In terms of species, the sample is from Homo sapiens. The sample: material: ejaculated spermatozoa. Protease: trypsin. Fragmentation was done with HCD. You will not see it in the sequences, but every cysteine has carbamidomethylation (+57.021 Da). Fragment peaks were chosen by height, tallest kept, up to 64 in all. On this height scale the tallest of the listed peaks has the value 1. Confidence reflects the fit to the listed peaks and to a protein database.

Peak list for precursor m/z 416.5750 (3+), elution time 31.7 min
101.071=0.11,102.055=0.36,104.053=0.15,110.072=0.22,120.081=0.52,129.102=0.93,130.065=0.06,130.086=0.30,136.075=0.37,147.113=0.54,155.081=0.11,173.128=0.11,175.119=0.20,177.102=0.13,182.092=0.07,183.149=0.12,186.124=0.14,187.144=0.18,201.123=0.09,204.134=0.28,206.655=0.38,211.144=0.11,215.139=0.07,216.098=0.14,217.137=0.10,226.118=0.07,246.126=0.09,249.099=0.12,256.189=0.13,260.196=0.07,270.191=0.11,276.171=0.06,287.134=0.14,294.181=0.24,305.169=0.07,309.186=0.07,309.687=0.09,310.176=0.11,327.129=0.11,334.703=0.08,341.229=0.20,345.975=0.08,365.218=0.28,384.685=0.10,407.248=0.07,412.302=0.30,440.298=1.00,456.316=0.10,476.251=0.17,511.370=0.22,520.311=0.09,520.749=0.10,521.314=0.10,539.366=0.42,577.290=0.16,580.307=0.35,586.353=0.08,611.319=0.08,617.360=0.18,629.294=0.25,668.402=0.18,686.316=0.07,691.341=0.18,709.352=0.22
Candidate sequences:
1. LRAVVESQAFK [99%]
Formula: C56H94N16O16
Theoretical neutral mass: 1246.7034 Da
Error: -0.2 ppm
Share of listed intensity explained: 55%
Bond coverage: 8 of 10
From protein: IQ domain-containing protein N (IQCN, Q9H0B3)
Residues: 82-92
Protein's organism: Homo sapiens
Observed mass: 1246.703 Da
Identified fragments: imm Q (101.071); imm E (102.055); imm F (120.081); y1-H2O (129.102); y1-NH3 (130.086); y1 (147.113); b2 (270.191); y2-H2O (276.171); internal-SQA (287.134); y2 (294.181); b3 (341.229); y3 (365.218); a4 (412.302); b4 (440.298); y4-NH3 (476.251); a5 (511.370); b5 (539.366); y5 (580.307); b6 (668.402); y6-H2O (691.341); y6 (709.352)